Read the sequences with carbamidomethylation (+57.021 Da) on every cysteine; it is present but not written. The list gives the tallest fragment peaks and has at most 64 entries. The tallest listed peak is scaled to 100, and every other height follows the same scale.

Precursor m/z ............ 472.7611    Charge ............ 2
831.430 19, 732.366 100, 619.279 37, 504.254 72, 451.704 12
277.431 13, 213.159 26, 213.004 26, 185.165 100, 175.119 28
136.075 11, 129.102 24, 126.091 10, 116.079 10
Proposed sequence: IVIDSQNR
Conf.: very strong
Alternative assignments: nothing close
Formula: C39H69N13O14
Theoretical neutral mass: 943.5087 Da
Precursor mass error: -1.1 ppm
Cleavages seen: 5 of 7
Protein: Riboflavin biosynthesis protein RibD (ribD, P25539)
Ions assigned:
| m/z | ion |
|---|---|
| 175.119 | y1 |
| 504.254 | y4 |
| 619.279 | y5 |
| 732.366 | y6 |
| 831.430 | y7 |
| 213.159 | b2 |
| 185.165 | a2 |

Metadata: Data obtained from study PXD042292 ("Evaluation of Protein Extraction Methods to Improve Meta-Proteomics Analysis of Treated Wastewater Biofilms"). Peptides were produced with trypsin as the protease. Spectra were acquired on Q Exactive HF.